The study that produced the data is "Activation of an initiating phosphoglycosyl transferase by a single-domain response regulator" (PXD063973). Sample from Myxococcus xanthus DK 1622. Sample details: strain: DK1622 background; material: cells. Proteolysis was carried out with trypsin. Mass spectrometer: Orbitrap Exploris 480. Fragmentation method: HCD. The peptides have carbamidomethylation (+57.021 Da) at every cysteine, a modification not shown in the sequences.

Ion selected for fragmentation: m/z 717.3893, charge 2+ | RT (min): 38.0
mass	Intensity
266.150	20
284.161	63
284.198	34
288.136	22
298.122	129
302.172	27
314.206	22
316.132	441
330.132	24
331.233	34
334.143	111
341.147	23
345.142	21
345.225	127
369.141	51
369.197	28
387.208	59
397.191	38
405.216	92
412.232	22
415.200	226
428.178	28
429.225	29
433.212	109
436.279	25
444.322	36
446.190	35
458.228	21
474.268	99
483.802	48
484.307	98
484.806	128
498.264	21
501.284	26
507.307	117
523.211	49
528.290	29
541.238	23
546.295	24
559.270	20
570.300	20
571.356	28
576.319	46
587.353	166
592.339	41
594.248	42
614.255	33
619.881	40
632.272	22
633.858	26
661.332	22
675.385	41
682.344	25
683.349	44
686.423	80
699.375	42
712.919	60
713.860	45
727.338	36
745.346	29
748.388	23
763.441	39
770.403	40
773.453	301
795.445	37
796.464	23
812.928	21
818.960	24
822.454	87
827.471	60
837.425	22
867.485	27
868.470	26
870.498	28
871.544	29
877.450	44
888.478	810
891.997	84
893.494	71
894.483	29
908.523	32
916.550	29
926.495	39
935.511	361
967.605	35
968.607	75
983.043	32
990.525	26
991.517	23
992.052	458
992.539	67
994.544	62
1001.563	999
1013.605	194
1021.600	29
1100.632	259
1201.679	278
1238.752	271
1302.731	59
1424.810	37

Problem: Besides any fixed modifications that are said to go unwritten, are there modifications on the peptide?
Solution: No, nothing to report.

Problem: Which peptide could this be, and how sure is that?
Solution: MTTVIDSVLEGLR
Estimated probability: 99%
Competing matches: n/a

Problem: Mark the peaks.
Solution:
- y3, 345.225
- y4, 474.268
- y5, 587.353
- y6, 686.423
- y7, 773.453
- y8, 888.478
- y9, 1001.563
- y9^2, 501.284
- y10, 1100.632
- y11, 1201.679
- y12, 1302.731
- b3, 334.143
- b4, 433.212
- b5, 546.295
- y11-H2O^2, 592.339
- b3-H2O, 316.132
- b4-H2O, 415.200
- b5-H2O, 528.290
- a4, 405.216
- internal TTV-H2O, 284.161
- internal TTV, 302.172
- internal TVI, 314.206

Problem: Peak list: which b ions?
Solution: b3, b4 and b5.

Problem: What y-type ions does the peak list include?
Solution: y3, y4, y5, y6, y7, y8, y9, y10, y11 and y12.